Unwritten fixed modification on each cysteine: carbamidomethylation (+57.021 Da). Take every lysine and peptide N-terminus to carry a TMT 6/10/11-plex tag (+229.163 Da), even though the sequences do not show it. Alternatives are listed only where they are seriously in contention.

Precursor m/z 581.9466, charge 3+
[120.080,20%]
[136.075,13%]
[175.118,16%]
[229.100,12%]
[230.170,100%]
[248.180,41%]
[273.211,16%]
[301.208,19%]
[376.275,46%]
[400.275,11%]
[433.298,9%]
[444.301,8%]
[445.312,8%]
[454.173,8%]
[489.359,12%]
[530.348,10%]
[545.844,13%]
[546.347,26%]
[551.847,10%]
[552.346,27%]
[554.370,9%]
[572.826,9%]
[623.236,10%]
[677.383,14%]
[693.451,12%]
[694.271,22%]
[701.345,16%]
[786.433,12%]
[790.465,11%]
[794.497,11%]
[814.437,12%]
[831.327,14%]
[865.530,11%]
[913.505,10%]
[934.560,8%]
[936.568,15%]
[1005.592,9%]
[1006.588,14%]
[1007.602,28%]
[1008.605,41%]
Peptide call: CIQ[Ammonia-loss]SLVHACQCR
Chance of being right: 40%
Alternative assignments: anything else 60%
Interpreted peaks:
[120.080,20%] n/a
[136.075,13%] n/a
[175.118,16%] y1
[229.100,12%] n/a
[230.170,100%] intact tag
[248.180,41%] n/a
[273.211,16%] n/a
[301.208,19%] n/a
[376.275,46%] n/a
[400.275,11%] n/a
[433.298,9%] n/a
[444.301,8%] n/a
[445.312,8%] n/a
[454.173,8%] n/a
[489.359,12%] n/a
[530.348,10%] n/a
[545.844,13%] n/a
[546.347,26%] n/a
[551.847,10%] n/a
[552.346,27%] n/a
[554.370,9%] n/a
[572.826,9%] n/a
[623.236,10%] y4
[677.383,14%] n/a
[693.451,12%] n/a
[694.271,22%] y5
[701.345,16%] b4
[786.433,12%] a5
[790.465,11%] n/a
[794.497,11%] n/a
[814.437,12%] b5
[831.327,14%] y6
[865.530,11%] n/a
[913.505,10%] b6
[934.560,8%] n/a
[936.568,15%] n/a
[1005.592,9%] n/a
[1006.588,14%] n/a
[1007.602,28%] n/a
[1008.605,41%] n/a

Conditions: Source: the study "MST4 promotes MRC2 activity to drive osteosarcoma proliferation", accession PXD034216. Derived from Homo sapiens. The sample: strain: SaOS-2; material: osteosarcoma cells; tmt mix: MST4 overexpression and empty vector control, three replicates each. The digestion used trypsin. Mass spectrometer Orbitrap Fusion, fragmentation HCD.